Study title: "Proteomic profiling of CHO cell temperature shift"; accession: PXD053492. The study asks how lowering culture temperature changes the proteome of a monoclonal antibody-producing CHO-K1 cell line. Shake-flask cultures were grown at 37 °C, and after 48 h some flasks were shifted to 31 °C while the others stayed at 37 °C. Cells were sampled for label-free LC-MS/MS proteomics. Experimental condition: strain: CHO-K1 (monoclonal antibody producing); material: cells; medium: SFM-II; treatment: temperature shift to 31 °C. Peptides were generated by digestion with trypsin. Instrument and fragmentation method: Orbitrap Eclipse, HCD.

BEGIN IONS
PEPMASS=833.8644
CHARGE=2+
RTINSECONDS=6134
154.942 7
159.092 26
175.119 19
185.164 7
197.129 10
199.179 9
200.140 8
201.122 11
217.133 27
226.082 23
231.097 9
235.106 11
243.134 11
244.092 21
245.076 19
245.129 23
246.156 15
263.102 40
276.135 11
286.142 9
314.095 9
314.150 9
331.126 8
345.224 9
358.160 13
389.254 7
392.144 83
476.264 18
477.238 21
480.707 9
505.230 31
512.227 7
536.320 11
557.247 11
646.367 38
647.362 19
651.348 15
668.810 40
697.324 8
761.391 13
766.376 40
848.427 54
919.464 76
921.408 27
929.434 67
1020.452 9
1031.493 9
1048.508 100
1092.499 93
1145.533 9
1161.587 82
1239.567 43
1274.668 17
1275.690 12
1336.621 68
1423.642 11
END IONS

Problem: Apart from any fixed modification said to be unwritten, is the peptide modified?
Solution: No.

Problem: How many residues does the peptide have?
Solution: The peptide has 13 residues.

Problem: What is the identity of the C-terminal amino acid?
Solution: Arginine (R).

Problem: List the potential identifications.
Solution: ENSPFYYDDFTLR [probable, 90%]

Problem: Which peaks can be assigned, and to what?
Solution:
ion	m/z
y1	175.119
b2-H2O	226.082
b2	244.092
b3-NH3	314.095
b3	331.126
y3	389.254
internal DFTL	477.238
y4	536.320
y5	651.348
y10++	668.810
y6	766.376
y7	929.434
y8	1092.499
y9	1239.567
y10	1336.621
y11	1423.642
Looks chimeric with: FDEILEASDGIMVAR, charge 2, m/z 833.41; its peaks: y2 246.156, b2 263.102, y3 345.224, b3 392.144, y4 476.264, b4 505.230, y6 646.367, y8 848.427, y9 919.464, b9 1020.452, y10 1048.508, y11 1161.587